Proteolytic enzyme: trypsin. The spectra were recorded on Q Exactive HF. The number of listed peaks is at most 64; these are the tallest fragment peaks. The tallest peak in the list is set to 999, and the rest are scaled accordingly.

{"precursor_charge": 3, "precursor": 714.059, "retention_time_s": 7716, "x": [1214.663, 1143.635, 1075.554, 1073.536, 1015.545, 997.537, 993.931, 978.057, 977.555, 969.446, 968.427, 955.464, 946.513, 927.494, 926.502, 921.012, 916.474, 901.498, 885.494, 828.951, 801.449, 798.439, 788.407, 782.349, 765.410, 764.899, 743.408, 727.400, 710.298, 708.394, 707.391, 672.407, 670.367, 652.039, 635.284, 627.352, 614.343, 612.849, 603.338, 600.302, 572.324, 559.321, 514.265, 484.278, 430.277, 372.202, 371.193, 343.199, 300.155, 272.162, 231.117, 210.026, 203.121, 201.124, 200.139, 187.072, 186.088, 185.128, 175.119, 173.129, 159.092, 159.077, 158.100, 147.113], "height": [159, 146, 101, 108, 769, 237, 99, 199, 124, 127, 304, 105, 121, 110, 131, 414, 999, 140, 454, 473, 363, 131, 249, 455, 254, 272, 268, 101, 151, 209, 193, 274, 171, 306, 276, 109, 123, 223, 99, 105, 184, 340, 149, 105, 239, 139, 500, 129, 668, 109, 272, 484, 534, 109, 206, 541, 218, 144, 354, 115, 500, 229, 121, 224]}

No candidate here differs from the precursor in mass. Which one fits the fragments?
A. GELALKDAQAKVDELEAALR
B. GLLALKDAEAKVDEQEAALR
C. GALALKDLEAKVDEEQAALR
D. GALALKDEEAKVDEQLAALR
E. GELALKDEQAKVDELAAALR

Answer A: GELALKDAQAKVDELEAALR. Matched b and y ions per candidate: 25 for A, 4 for B, 3 for C, 4 for D and 13 for E.

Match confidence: 99%
What each peak is: y8 at 916.474 | y9 at 1015.545 | b3 at 300.155 | b2 at 187.072 | b4 at 371.193 | y15++ at 828.951 | y16++ at 885.494 | y17++ at 921.012 | y7 at 801.449 | y1 at 175.119 | y5 at 559.321 | y18+++ at 652.039 | y6 at 672.407 | y14++ at 764.899 | y4 at 430.277 | b10 at 997.537 | a2 at 159.077 | b12++ at 612.849 | AK internal at 200.139 | y18++ iso1 at 978.057 | y13++ at 707.391 | y10++ at 572.324 | b13++ at 670.367 | y10 at 1143.635 | LA internal at 185.128 | b8 at 798.439 | b9 at 926.502 | a4 at 343.199 | y18++ at 977.555 | y17+++ at 614.343 | a3 at 272.162 | b5 at 484.278 | b7 at 727.400